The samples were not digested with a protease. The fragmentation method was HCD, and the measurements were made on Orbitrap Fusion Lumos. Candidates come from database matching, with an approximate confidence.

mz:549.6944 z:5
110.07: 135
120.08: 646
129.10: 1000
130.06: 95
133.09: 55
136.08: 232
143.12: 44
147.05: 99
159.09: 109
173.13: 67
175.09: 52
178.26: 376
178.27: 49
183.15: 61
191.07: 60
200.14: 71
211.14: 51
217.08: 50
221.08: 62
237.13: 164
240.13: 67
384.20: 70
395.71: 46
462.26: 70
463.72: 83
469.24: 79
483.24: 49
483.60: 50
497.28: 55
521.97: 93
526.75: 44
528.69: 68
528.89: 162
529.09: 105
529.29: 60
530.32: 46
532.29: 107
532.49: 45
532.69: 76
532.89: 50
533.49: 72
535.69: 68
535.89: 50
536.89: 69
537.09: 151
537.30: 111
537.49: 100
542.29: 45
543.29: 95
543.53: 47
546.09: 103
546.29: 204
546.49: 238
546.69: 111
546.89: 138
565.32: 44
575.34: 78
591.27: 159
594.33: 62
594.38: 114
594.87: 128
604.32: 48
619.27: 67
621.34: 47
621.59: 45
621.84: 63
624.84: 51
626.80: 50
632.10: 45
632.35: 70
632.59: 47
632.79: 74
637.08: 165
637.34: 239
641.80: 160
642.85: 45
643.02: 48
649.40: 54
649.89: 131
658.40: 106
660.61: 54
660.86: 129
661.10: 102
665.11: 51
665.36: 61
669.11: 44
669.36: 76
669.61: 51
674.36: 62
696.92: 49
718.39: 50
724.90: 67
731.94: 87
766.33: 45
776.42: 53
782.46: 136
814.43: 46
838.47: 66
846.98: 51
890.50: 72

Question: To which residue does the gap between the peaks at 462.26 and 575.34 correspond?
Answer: Subtraction gives 113.08, which matches the residue mass of leucine or isoleucine (L/I) (113.08).

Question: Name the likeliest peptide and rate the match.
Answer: {"AKM(ox)REWFSETFQKVKEKLKIDS": 0.95}

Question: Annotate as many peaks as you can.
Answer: 120.08 -> imm(F), 159.09 -> imm(W), 200.14 -> b2, 221.08 -> y2, 462.26 -> y4, 483.24 -> b7²⁺, 521.97 -> y13³⁺, 526.75 -> b8²⁺, 530.32 -> y9²⁺, 536.89 -> precursor-CH4SO⁵⁺, 537.09 -> precursor-CH4SO⁵⁺ M+1, 537.30 -> precursor-CH4SO⁵⁺ M+2, 537.49 -> precursor-CH4SO⁵⁺ M+3, 546.09 -> precursor-H2O⁵⁺, 546.29 -> precursor-NH3⁵⁺, 546.49 -> precursor-NH3⁵⁺ M+1, 546.69 -> precursor-NH3⁵⁺ M+2, 546.89 -> precursor-NH3⁵⁺ M+3, 575.34 -> y5, 591.27 -> b9²⁺, 619.27 -> int(M(ox)REW), 632.79 -> b10-H2O²⁺, 641.80 -> b10²⁺, 643.02 -> y16³⁺, 649.40 -> y11-H2O²⁺, 649.89 -> y11-NH3²⁺, 658.40 -> y11²⁺, 731.94 -> y12²⁺, 782.46 -> y13²⁺, 838.47 -> y14-NH3²⁺, 846.98 -> y14²⁺, 890.50 -> y15²⁺